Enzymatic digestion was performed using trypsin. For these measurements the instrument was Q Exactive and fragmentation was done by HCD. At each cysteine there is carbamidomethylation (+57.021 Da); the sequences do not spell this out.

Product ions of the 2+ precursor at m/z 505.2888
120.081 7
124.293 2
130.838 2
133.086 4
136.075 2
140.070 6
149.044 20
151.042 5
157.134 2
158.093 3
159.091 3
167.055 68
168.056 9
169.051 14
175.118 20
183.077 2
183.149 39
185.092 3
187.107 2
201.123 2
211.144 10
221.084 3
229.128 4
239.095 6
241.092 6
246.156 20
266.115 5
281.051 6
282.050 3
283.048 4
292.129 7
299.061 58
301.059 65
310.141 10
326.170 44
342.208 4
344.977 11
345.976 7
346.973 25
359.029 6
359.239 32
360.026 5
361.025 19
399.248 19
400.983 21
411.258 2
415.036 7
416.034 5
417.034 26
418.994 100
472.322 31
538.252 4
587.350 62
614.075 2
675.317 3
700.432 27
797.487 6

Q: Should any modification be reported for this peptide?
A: Yes (cyclisation to pyroglutamate on the N-terminus).

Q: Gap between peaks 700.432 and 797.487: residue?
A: A residue mass of 97.053, that of proline (P), matches the observed gap of 97.055.

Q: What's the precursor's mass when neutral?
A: Taking the proton mass 1.00728 off the m/z and then multiplying by 2 gives 1008.563 Da.

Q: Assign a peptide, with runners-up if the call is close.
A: [-17.0265]-QTPLDILAR, probability 99%

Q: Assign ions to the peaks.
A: 158.093: y1-NH3; 175.118: y1; 185.092: a2; 229.128: y2-NH3; 246.156: y2; 292.129: b3-H2O; 310.141: b3; 326.170: PLD internal; 342.208: y3-NH3; 359.239: y3; 399.248: y7²⁺; 472.322: y4; 538.252: b5; 587.350: y5; 700.432: y6; 797.487: y7

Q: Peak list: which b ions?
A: b3 and b5.

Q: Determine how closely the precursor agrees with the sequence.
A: Calculation gives m/z 505.2875, hence an error of +2.6 ppm.